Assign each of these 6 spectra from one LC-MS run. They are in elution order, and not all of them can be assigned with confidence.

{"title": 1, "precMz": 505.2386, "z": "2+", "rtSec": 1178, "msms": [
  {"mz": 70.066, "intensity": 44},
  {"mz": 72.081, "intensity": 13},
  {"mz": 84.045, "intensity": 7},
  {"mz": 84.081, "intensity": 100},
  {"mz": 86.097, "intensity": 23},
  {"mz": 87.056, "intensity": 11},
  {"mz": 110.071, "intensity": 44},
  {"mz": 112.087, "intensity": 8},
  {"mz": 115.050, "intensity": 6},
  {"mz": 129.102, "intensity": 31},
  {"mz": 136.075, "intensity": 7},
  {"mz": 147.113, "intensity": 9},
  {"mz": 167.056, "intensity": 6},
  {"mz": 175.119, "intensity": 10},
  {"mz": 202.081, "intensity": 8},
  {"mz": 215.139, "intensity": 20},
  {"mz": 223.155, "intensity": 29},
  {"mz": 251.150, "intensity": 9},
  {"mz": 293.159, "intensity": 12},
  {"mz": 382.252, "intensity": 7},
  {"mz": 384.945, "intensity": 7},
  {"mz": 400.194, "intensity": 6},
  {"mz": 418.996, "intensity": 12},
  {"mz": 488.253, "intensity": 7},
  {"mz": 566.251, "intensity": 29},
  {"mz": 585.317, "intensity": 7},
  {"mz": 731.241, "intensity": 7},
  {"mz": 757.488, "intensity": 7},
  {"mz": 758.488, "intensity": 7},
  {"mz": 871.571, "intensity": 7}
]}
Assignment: NSK[GG]DFER
Certainty: 90%
Cleavages seen: 3 of 6 | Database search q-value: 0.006 | Protein match: 1-phosphatidylinositol 4,5-bisphosphate phosphodiesterase gamma-2 (Plcg2, Q8CIH5)
Marked peaks: immonium E-H2O at 84.05; a1 at 87.06; immonium R-NH3 at 112.09; y1 at 175.12; b2 at 202.08; y4 at 566.25

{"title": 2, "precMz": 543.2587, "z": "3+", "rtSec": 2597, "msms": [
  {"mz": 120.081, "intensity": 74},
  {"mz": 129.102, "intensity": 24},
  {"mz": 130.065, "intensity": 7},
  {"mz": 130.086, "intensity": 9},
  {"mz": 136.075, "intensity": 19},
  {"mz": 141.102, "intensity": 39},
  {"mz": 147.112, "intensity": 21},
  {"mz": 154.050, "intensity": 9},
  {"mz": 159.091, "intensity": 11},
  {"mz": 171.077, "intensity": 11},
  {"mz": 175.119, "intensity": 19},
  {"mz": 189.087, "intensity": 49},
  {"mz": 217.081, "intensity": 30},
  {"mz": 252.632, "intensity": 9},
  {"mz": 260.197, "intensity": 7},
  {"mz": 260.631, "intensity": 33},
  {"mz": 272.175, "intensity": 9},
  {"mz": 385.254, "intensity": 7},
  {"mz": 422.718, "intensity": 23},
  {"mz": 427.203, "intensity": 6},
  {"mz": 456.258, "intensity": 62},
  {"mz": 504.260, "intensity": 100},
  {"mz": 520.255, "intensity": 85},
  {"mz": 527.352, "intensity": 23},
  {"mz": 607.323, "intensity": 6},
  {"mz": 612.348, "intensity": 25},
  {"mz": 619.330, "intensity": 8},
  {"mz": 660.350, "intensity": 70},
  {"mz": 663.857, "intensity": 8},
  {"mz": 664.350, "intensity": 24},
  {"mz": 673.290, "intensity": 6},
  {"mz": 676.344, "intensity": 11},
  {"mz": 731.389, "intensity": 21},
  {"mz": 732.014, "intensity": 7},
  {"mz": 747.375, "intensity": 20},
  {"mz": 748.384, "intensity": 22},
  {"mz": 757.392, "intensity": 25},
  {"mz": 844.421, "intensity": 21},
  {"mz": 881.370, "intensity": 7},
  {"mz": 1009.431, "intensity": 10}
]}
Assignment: SEGK[GG]SMFAGVPTM[Oxidation]R
Certainty: 55%
Could also be: SEGK[GG]SM[Oxidation]FAGVPTMR - 35%
The peaks do not settle the modification site.
Protein match: Surfeit locus protein 4 (Surf4, Q64310)
Marked peaks, taking the likeliest candidate: immonium F at 120.08; y1 at 175.12; a2 at 189.09; b2 at 217.08; y4++ at 260.63; y4-CH4SO at 456.26; y4 at 520.26; y6-CH4SO at 612.35; y6 at 676.34; y7 at 747.38; b9 at 1009.43

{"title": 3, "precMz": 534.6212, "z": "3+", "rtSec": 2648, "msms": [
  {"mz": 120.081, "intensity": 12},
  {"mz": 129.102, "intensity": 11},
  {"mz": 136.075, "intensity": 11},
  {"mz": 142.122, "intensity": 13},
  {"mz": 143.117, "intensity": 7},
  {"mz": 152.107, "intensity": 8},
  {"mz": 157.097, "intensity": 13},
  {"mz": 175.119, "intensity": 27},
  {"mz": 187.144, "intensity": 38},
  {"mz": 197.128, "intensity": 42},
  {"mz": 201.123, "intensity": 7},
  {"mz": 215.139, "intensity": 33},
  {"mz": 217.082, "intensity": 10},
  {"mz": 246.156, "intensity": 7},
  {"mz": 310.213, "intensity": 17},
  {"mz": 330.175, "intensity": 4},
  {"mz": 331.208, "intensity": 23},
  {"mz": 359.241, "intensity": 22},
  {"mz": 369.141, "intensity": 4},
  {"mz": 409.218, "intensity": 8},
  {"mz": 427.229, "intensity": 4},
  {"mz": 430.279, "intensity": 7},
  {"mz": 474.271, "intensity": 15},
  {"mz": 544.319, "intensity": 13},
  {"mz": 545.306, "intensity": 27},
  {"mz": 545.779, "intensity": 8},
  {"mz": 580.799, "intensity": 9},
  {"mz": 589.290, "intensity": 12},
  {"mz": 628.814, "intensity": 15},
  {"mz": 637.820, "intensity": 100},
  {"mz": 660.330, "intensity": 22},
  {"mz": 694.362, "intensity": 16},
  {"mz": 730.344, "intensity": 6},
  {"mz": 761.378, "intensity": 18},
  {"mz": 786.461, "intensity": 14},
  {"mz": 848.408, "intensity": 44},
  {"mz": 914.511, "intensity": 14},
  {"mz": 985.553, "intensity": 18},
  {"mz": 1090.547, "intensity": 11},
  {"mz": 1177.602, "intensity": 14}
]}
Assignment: LTLPSK[GG]STDADLAR
Certainty: 99%
Cleavages seen: 12 of 13 | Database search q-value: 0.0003 | Protein match: C-Maf-inducing protein (Cmip, Q9D486)
Marked peaks: y1 at 175.12; a2 at 187.14; b2-H2O at 197.13; b2 at 215.14; int. TD at 217.08; y2 at 246.16; b3-H2O at 310.21; int. SK[GG] at 330.18; y3 at 359.24; int. PSK[GG]-H2O at 409.22; int. PSK[GG] at 427.23; y4 at 474.27; y5 at 545.31; y9++ at 545.78; y10++ at 589.29; y11-H2O++ at 628.81; y11++ at 637.82; y6 at 660.33; y12++ at 694.36; y7 at 761.38; y8 at 848.41; y9 at 1090.55

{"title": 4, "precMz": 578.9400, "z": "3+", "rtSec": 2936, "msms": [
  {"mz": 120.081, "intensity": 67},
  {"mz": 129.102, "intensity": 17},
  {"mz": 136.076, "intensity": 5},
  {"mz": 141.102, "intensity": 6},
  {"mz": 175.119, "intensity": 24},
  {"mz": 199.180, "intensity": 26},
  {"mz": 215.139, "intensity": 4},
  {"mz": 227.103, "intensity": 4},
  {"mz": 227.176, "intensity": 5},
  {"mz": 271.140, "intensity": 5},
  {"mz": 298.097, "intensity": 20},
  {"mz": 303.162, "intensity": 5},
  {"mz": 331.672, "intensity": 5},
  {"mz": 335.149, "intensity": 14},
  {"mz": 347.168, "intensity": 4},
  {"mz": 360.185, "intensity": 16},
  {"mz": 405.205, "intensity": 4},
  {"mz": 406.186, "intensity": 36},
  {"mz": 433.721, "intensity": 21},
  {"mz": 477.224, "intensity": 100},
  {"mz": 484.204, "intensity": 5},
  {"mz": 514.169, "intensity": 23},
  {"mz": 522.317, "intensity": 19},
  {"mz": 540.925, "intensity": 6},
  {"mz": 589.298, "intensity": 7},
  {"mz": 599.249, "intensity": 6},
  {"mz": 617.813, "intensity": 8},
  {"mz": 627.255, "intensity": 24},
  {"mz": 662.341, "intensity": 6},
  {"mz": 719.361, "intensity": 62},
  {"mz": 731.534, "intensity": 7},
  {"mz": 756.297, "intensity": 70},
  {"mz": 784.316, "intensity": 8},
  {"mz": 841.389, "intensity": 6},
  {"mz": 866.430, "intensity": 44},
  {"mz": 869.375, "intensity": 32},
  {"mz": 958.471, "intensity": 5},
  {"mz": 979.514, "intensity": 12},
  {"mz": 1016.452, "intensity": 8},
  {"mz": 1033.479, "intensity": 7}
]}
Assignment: HC[Carbamidomethyl]SELELFK[GG]AAC[Carbamidomethyl]R
Certainty: 99%
Cleavages seen: 10 of 12 | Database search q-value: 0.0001 | Protein match: Kelch-like protein 9 (Klhl9, Q6ZPT1)
Marked peaks: immonium F at 120.08; y1 at 175.12; b2 at 298.10; y2 at 335.15; y5++ at 360.19; y3 at 406.19; y6++ at 433.72; y4 at 477.22; b4 at 514.17; b5 at 627.26; y5 at 719.36; b6 at 756.30; a7 at 841.39; y6 at 866.43; b7 at 869.38; y7 at 979.51; b8 at 1016.45

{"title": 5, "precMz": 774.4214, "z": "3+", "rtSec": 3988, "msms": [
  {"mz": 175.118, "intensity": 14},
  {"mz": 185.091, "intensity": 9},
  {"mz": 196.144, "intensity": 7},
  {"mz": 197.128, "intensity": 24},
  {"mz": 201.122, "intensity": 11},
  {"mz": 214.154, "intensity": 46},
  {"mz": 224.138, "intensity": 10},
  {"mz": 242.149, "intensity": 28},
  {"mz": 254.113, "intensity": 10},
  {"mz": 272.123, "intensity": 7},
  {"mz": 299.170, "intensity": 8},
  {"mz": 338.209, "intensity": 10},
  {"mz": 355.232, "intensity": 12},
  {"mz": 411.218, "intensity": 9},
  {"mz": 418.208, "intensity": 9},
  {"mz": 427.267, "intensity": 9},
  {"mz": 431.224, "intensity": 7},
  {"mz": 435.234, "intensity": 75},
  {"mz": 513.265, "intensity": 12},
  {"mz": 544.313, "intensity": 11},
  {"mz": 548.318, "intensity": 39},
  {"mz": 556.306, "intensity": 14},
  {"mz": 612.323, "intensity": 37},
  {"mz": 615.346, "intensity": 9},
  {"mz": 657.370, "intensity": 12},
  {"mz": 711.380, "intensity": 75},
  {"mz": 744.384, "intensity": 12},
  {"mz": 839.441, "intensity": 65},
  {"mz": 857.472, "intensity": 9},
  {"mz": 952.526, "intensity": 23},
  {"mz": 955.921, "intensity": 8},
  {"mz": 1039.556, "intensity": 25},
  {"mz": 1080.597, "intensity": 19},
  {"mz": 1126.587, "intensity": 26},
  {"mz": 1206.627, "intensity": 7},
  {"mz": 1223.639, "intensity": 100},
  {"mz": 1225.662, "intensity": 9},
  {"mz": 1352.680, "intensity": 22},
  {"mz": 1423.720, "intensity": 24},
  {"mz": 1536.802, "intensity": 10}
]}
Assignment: QLLSTK[GG]LAEPSSLQYLPYR
Certainty: 99%
Cleavages seen: 14 of 18 | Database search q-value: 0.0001 | Protein match: 3-hydroxy-3-methylglutaryl-coenzyme A reductase (Hmgcr, Q01237)
Marked peaks: y1 at 175.12; int. PS at 185.09; int. LS at 201.12; a2 at 214.15; b2-H2O at 224.14; b2 at 242.15; int. PSS-H2O at 254.11; int. PSS at 272.12; b3-NH3 at 338.21; b3 at 355.23; y3-NH3 at 418.21; int. K[GG]LA at 427.27; int. STK[GG] at 431.22; y3 at 435.23; int. PSSLQ at 513.27; y4 at 548.32; int. K[GG]LAE at 556.31; y10++ at 612.32; y5 at 711.38; y6 at 839.44; y7 at 952.53; y8 at 1039.56; b9-H2O at 1080.60; y9 at 1126.59; y10 at 1223.64; y11 at 1352.68; y12 at 1423.72; y13 at 1536.80

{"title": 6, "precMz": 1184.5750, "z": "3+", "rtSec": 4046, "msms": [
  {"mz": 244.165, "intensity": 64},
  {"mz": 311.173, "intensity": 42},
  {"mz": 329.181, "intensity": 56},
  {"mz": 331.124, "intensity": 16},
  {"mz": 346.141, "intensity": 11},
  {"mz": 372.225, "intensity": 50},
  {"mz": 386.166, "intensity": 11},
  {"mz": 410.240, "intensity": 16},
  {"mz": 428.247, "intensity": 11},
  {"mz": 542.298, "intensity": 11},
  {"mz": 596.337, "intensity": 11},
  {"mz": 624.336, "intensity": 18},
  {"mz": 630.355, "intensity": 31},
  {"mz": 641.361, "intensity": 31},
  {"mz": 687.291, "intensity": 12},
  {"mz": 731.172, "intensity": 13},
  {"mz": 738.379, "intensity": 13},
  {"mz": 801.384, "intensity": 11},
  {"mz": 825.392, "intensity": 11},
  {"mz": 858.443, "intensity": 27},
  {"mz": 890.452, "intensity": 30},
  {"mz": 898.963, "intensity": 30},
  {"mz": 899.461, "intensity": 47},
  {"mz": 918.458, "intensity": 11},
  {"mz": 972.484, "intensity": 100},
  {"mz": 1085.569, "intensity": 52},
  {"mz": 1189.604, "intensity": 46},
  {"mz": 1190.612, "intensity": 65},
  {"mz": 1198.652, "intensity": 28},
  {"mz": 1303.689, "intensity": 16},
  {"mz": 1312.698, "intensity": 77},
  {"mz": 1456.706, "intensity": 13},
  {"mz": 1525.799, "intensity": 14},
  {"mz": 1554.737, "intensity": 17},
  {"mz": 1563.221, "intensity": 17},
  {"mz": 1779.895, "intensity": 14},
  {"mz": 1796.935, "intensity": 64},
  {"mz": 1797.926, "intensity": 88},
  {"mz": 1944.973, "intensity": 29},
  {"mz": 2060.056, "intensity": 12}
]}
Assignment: LNTVNVNYC[Carbamidomethyl]SISQDFPSSNVNLLNNNSGK[GG]PK
Certainty: 90%
Cleavages seen: 14 of 30 | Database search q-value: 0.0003 | Protein match: Protein C-ets-2 (Ets2, P15037)
Marked peaks: y2 at 244.17; b3-H2O at 311.17; b3 at 329.18; int. SQD at 331.12; int. PSSN at 386.17; b4-H2O at 410.24; b4 at 428.25; b5 at 542.30; b6-NH3 at 624.34; y5 at 630.36; b6 at 641.36; b7-NH3 at 738.38; y7 at 858.44; y16-NH3++ at 890.45; y16++ at 898.96; y16++ 13C at 899.46; b8 at 918.46; y8 at 972.48; y9 at 1085.57; y10 at 1198.65; y11 at 1312.70; y13 at 1525.80; y16-NH3 at 1779.90; y16 at 1796.94; y16 13C at 1797.93

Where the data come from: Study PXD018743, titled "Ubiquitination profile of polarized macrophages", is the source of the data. Source species: Mus musculus. The study profiles protein ubiquitination in mouse macrophages polarized by different stimuli. Macrophages treated with PBS (control), LPS (pro-inflammatory) or IL-4 (alternative stimulation) were subjected to ubiquitin-remnant (K-ε-GG) peptide enrichment and label-free LC-MS/MS, one run per condition. Conditions of this sample: material: macrophages; treatment: vehicle (PBS); extract: K-ε-GG ubiquitin remnant peptide enrichment. The peptides result from digestion with trypsin. Instrument used: Q Exactive. Fragmentation used: HCD.